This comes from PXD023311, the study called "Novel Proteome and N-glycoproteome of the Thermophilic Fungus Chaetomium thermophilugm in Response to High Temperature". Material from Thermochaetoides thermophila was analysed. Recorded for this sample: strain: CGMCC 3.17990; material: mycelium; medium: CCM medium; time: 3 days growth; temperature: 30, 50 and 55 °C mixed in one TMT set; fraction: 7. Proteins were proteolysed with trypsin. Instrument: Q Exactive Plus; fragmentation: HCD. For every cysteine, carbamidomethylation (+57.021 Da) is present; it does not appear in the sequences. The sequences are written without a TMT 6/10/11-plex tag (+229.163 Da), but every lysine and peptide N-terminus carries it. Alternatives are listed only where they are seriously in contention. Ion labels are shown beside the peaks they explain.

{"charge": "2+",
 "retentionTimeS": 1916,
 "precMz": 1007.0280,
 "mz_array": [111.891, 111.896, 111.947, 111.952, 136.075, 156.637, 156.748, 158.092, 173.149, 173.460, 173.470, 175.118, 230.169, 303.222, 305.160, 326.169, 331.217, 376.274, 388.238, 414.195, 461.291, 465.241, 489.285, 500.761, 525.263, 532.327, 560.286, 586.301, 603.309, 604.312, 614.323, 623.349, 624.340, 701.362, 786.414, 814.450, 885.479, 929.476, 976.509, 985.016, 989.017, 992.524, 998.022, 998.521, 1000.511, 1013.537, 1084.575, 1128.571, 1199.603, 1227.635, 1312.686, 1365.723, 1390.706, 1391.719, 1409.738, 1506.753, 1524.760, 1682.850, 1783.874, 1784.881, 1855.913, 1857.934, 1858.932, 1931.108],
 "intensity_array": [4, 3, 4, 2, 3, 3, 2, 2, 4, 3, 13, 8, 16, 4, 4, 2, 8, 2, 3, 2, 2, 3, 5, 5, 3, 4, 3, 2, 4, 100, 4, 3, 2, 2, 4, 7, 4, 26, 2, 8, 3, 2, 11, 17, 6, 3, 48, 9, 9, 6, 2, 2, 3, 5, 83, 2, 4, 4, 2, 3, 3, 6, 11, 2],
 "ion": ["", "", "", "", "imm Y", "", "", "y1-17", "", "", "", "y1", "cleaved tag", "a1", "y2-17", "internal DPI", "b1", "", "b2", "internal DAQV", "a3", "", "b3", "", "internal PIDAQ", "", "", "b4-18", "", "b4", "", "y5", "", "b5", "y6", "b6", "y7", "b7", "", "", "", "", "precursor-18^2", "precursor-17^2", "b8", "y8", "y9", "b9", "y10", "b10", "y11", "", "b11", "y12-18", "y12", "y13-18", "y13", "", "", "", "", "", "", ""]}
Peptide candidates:
- TGTDPIDAQVYTSLFR	very strong
Theoretical neutral mass: 2012.0418 Da | Mass error: -0.2 ppm | Backbone bonds with an ion: 12 of 15 | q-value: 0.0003 | Source protein: Uncharacterized protein (CTHT_0048040, G0SAW6) | Location: 512-527 | Order not fixed by the main ion series: T12-F15